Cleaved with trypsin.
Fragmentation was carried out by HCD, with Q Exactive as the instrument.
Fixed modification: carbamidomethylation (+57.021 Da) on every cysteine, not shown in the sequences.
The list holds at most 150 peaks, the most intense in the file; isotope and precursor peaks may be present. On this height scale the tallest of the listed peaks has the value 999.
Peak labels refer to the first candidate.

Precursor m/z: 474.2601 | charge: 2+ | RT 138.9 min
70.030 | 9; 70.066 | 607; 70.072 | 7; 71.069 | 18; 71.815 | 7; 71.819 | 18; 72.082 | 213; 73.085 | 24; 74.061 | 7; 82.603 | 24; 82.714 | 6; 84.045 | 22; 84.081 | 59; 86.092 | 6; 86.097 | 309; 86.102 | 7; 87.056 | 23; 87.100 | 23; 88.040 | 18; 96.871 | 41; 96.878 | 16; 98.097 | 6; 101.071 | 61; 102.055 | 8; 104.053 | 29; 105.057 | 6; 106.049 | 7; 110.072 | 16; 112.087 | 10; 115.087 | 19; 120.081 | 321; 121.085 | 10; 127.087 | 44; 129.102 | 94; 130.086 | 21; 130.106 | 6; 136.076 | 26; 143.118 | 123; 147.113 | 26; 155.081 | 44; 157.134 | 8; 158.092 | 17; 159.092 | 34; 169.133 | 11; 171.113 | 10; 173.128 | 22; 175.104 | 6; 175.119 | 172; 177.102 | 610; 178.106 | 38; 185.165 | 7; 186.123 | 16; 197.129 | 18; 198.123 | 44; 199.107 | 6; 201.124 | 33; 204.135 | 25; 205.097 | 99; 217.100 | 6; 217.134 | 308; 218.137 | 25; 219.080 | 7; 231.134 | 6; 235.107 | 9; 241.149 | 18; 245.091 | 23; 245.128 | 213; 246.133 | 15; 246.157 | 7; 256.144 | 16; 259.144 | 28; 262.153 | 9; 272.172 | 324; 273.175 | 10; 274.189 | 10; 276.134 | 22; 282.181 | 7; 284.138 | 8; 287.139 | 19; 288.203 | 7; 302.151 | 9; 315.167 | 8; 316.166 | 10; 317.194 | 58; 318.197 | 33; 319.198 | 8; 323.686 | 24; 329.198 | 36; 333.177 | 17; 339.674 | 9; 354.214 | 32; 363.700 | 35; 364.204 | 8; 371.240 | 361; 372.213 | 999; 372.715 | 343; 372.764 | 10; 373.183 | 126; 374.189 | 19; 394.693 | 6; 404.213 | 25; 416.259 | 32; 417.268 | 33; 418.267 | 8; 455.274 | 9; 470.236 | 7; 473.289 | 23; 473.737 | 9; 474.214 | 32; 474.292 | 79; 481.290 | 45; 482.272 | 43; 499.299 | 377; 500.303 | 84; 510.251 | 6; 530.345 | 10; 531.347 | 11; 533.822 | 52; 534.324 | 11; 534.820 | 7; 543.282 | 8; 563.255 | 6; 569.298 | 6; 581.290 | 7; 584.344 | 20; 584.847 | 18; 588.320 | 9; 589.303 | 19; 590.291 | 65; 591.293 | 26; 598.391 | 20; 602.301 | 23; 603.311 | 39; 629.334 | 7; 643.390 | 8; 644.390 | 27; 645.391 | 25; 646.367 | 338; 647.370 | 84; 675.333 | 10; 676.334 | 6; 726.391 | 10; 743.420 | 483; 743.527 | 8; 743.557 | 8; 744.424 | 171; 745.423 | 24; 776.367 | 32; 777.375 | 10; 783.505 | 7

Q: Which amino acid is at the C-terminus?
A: Arginine [R].

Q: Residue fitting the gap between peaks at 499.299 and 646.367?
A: Gap: 147.068 | Match: phenylalanine (F) | Residue mass: 147.068

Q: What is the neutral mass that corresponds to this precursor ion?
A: Take the m/z, subtract 1.00728, multiply what remains by 2, and you get 946.506 Da.

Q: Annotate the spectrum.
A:
ion	m/z
y1 +R	175.119
y2 +V	274.189
y3 +P	371.240
y4 +Q	499.299
y5 +F	646.367
y5++	323.686
y6 +P	743.420
y6++	372.213
b2 +GF	205.097
b3 +P	302.151
y1-NH3	158.092
y3-NH3	354.214
y4-H2O	481.290
y4-NH3	482.272
y6-NH3	726.391
y6-NH3++	363.700
b3-H2O	284.138
a2	177.102
int(PV-CO)	169.133
int(PV)	197.129
int(FP-CO)	217.134
int(FP)	245.128
int(FQ)	276.134
imm. P	70.066
imm. V	72.082
imm. Q-NH3	84.045
imm. Q	101.071
imm. R-NH3	112.087
imm. F	120.081
imm. P 13C	71.069
imm. V 13C	73.085
imm. F 13C	121.085
a2 13C	178.106
int(FP-CO) 13C	218.137
int(FP) 13C	246.133
y6-NH3++ 13C	364.204
y6++ 13C	372.715
y4 13C	500.303
y5 13C	647.370
y6 13C	744.424
y6 13C2	745.423

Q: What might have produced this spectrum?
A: GFPFQPVR (99%)

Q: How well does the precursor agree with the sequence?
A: Calculated m/z: 474.2585; error: +3.3 ppm.

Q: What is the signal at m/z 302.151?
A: m/z 302.151 corresponds to b3, i.e. the first 3 residues (GFP), charge 1+.

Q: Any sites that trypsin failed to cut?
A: None were missed.

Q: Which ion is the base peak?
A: m/z 372.213 represents y6++, namely the last 6 residues (PFQPVR), charge 2+.